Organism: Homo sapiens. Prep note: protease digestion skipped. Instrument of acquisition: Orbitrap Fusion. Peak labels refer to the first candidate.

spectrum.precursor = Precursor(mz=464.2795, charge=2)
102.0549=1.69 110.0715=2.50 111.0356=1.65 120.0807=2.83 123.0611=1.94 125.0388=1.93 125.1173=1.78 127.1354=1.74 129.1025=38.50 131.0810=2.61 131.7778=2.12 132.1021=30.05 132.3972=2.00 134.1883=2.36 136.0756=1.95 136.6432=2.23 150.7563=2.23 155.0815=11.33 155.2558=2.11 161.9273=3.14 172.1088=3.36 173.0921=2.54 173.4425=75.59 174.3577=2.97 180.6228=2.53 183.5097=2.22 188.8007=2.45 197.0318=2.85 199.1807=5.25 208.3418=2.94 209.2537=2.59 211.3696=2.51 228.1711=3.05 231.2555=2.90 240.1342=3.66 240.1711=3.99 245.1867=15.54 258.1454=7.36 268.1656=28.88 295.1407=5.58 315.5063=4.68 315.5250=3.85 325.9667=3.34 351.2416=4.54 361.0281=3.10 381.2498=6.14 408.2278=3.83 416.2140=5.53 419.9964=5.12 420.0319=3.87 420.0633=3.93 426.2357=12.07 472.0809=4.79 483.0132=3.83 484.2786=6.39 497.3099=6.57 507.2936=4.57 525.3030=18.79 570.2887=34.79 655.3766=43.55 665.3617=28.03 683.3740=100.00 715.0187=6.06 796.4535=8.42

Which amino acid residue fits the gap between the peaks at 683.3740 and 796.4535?
gap=113.0795; residue=leucine or isoleucine (L/I); residue mass=113.0841

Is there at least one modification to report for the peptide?
No reportable modification.

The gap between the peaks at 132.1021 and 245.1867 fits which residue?
Peak-to-peak difference 113.0846; matches leucine or isoleucine (L/I), residue mass 113.0841.

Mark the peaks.
132.10: y(1)
245.19: y(2)
258.15: b(2)
416.21: b(4)
570.29: b(6)
683.37: b(7)
796.45: b(8)
240.13: b(2)-H2O
665.36: b(7)-H2O
655.38: a(7)
268.17: int(PGL)
381.25: int(PGLI)
102.05: Imm-E

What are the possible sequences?
KESAPGLII
Assignment confidence: 0.99